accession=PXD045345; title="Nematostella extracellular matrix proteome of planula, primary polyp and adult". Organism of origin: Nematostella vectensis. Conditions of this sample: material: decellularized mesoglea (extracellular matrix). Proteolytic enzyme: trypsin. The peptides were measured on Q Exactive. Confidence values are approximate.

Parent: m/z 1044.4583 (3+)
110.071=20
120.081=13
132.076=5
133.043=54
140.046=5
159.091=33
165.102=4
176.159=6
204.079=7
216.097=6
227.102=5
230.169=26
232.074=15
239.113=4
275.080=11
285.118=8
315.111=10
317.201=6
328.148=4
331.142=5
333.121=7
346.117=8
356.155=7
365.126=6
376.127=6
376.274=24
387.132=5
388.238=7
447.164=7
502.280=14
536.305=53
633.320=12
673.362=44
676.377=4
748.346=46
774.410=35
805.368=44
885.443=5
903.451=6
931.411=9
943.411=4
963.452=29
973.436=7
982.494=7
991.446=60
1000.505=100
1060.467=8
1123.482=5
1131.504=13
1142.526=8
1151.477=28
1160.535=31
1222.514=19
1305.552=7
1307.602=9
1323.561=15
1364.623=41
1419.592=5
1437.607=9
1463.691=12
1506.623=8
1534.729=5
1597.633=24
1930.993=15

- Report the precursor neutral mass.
  In daltons, 3130.353, from (m/z − 1.00728) × 3.

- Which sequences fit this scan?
  (tmt)-SANMDGWC(cam)ATNC(cam)AVGFC(cam)PETHC(cam)K(tmt)
How sure: 99%
Other possibilities: n/a

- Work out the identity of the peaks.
  376.274 [y1]; 536.305 [y2]; 673.362 [y3]; 774.410 [y4]; 903.451 [y5]; 1000.505 [y6]; 1160.535 [y7]; 1307.602 [y8]; 1364.623 [y9]; 1463.691 [y10]; 1534.729 [y11]; 317.201 [b1]; 388.238 [b2]; 502.280 [b3]; 633.320 [b4]; 748.346 [b5]; 805.368 [b6]; 991.446 [b7]; 1151.477 [b8]; 1222.514 [b9]; 1323.561 [b10]; 1437.607 [b11]; 1597.633 [b12]; 885.443 [y5-H2O]; 982.494 [y6-H2O]; 1142.526 [y7-H2O]; 973.436 [b7-H2O]; 1305.552 [b10-H2O]; 1419.592 [b11-H2O]; 963.452 [a7]; 1123.482 [a8]; 204.079 [int(C(cam)A-CO)]; 216.097 [int(TN)]; 227.102 [int(PE)]; 232.074 [int(C(cam)A)]; 239.113 [int(TH)]; 275.080 [int(NC(cam))]; 315.111 [int(C(cam)AT-H2O)]; 328.148 [int(PET)]; 331.142 [int(C(cam)AV)]; 333.121 [int(C(cam)AT)]; 346.117 [int(NC(cam)A)]; 365.126 [int(GFC(cam))]; 376.127 [int(TNC(cam))]; 387.132 [int(C(cam)PE)]; 447.164 [int(C(cam)ATN)]; 110.071 [immonium H]; 120.081 [immonium F]; 133.043 [immonium C(cam)]; 159.091 [immonium W]; 230.169 [whole tag]

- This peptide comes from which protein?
  GH18 domain-containing protein (NEMVEDRAFT_v1g177213, A7RFM3), residues 450 to 472.

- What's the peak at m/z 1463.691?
  m/z 1463.691 is identified as y10, representing the last 10 residues (VGFCPETHCK), charge 1+.

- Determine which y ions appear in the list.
  y1, y2, y3, y4, y5, y6, y7, y8, y9, y10 and y11.

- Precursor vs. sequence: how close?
  Calculated m/z: 1044.4604; error: -2.0 ppm.